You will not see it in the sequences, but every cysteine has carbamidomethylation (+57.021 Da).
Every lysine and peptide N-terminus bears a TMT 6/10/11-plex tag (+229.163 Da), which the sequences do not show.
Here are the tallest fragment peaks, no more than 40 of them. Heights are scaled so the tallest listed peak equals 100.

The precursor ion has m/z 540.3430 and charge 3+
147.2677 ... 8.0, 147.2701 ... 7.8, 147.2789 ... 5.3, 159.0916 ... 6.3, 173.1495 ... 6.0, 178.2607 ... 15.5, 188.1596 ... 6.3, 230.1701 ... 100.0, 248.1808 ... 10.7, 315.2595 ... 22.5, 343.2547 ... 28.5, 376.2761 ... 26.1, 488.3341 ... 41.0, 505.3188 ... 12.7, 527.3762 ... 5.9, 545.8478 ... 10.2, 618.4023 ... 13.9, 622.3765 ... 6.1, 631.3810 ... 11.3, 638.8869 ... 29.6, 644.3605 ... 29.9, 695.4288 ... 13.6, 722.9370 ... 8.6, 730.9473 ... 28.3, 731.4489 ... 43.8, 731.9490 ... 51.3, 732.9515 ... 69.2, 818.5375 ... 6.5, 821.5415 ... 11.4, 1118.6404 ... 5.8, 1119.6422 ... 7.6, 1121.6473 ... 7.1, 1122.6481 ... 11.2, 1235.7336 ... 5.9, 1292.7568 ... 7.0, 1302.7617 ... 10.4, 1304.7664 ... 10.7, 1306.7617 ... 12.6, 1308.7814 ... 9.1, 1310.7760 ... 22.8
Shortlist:
  IWDKLEK	0.99
PTMs: only the fixed ones | Mass error: +0.6 ppm | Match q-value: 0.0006 | From protein: Leucine-rich PPR motif-containing protein, mitochondrial (Lrpprc, G3GV47) | Order taken from the database: none
Peak annotations: 159.0916 (imm. W), 230.1701 (tag ion), 315.2595 (a1), 343.2547 (b1), 376.2761 (y1), 488.3341 (y4^2+), 505.3188 (y2), 545.8478 (y5^2+), 618.4023 (y3), 622.3765 (b6^2+), 638.8869 (y6^2+), 644.3605 (b3)

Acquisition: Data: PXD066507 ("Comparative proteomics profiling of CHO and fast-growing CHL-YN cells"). Species: Cricetulus griseus. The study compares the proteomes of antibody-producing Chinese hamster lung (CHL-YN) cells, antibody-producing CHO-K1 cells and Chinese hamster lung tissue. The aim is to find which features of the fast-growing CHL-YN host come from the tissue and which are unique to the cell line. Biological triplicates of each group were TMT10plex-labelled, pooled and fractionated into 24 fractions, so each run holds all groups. Sample details: tmt channels: CHO-K1-IgG cells, CHL-YN-IgG cells, lung tissue (triplicates); fraction: 23. Digestion: trypsin. Instrument: Orbitrap Fusion Lumos; fragmentation: HCD.